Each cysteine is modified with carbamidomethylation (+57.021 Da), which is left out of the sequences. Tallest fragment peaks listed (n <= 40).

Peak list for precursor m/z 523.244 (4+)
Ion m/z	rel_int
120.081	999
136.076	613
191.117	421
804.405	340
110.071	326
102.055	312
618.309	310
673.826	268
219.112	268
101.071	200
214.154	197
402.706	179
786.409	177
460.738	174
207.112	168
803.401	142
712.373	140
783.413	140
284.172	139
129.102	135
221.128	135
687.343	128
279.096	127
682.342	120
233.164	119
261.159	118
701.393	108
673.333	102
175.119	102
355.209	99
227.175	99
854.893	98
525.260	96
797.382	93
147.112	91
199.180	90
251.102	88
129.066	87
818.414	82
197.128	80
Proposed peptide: FAYDTEQSVEHAGSNVAHK (confidence 99%)
Modifications: none
Molecular formula: C90H132N26O32
Calculated monoisotopic mass: 2088.9501 Da
Matched intensity: 71%
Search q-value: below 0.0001
Taxon: Marchantia polymorpha
Observed mass: 2088.947 Da
Residues the ladder does not order: F1-A2, T5-E6, S8-V9, G13-V16
Assignments:
m/z 120.081: imm F
m/z 136.076: imm Y
m/z 191.117: a2
m/z 110.071: imm H
m/z 102.055: imm E
m/z 618.309: y12²⁺
m/z 673.826: y13-NH3²⁺
m/z 219.112: b2
m/z 101.071: imm Q
m/z 460.738: y9²⁺
m/z 712.373: y7
m/z 783.413: y8
m/z 284.172: y2
m/z 129.102: y1-H2O
m/z 279.096: int. YD
m/z 682.342: y13²⁺
m/z 673.333: y13-H2O²⁺
m/z 355.209: y3
m/z 854.893: y16²⁺
m/z 525.260: y10²⁺
m/z 797.382: y15²⁺
m/z 147.112: y1
m/z 251.102: int. YD-CO
m/z 129.066: int. AG

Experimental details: Material from Marchantia polymorpha was analysed. Experimental condition: run type: fraction series; material: thallus with rhizoids; pooled conditions: Tak-1, Tak-2, Mpfer-1, Mpmri-1; extract: strong cation exchange fractionation; fraction: SCX fraction 8. The peptides come from proteins digested with trypsin. Acquired on Q Exactive Plus with HCD.